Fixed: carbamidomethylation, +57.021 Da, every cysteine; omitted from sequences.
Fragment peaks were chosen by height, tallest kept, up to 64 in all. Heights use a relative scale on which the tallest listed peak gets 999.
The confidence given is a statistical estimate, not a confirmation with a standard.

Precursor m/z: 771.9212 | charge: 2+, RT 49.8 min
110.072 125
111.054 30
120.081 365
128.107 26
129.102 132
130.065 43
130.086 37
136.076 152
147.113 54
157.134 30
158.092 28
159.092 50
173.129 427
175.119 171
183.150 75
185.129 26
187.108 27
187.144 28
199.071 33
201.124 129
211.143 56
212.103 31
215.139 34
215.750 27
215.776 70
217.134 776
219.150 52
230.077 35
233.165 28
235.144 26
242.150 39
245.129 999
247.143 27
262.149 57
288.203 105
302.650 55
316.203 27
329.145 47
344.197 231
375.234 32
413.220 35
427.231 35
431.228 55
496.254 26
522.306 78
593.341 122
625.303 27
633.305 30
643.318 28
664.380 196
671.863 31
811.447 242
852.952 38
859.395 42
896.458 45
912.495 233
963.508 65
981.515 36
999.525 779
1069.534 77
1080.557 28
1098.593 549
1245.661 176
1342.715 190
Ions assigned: 175.119 (y1 +R); 262.149 (y2 +S); 375.234 (y3 +L); 522.306 (y4 +F); 593.341 (y5 +A); 664.380 (y6 +A); 811.447 (y7 +F); 912.495 (y8 +T); 999.525 (y9 +S); 1098.593 (y10 +V); 1245.661 (y11 +F); 1342.715 (y12 +P); 671.863 (y12++); 201.124 (b2 +TV); 158.092 (y1-NH3); 981.515 (y9-H2O); 427.231 (b4-H2O); 173.129 (a2); 187.108 (VS internal); 217.134 (PF-CO internal); 219.150 (FV-CO internal); 245.129 (PF internal); 247.143 (FV internal); 344.197 (VPF internal); 431.228 (PFVS internal); 120.081 (imm(F))
Rank 1: TVPFVSTFAAFLSR - 0.99
Mods: none | Molecular formula: C74H111N17O19 | Mass error: +2.4 ppm | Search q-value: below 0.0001 | Precursor neutral mass: 1541.828 Da | Stretches of unproven order: T1-V2

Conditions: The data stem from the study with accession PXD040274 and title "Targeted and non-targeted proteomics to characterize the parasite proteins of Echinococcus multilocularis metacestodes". Sample from Echinococcus multilocularis. The sample: material: metacestode vesicle tissue; method: nanoLC C18, Q Exactive, data-dependent label-free. The protease here was trypsin. Fragmentation technique: HCD.